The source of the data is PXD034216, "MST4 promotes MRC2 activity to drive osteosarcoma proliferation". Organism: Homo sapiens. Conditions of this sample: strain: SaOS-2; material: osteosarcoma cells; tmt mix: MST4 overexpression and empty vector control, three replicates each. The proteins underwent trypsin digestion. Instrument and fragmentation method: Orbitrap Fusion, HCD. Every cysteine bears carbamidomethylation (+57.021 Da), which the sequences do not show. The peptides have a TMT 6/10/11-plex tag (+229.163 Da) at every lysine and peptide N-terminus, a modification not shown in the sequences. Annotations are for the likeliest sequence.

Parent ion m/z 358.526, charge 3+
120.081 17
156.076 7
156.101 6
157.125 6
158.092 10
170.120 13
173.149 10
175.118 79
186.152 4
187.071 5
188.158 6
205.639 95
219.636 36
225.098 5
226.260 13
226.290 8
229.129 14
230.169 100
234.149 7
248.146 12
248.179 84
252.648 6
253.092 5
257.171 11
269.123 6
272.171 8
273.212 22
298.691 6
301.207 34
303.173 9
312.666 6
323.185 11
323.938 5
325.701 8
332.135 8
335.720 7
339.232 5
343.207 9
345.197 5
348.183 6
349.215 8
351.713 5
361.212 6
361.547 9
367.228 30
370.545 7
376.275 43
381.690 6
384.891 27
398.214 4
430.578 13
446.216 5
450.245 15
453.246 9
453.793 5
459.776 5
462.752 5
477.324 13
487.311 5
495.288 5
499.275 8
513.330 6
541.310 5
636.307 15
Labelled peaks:
  175.118 y1+
  303.173 y2+
  450.245 y3+
  636.307 y5+
  301.207 b1+
  219.636 b2++
  495.288 b3+
  248.146 b3++
  312.666 b4++
  158.092 y1-NH3+
  273.212 a1+
  120.081 Imm-F
  230.169 cleaved tag
Sequence: AHGEFQR - good, 95%
Cleavages seen: 6 of 6
Source protein: Protein HEXIM2 (HEXIM2, Q96MH2)
Protein positions: 184-190
Species: Homo sapiens
Order not fixed by the main ion series: none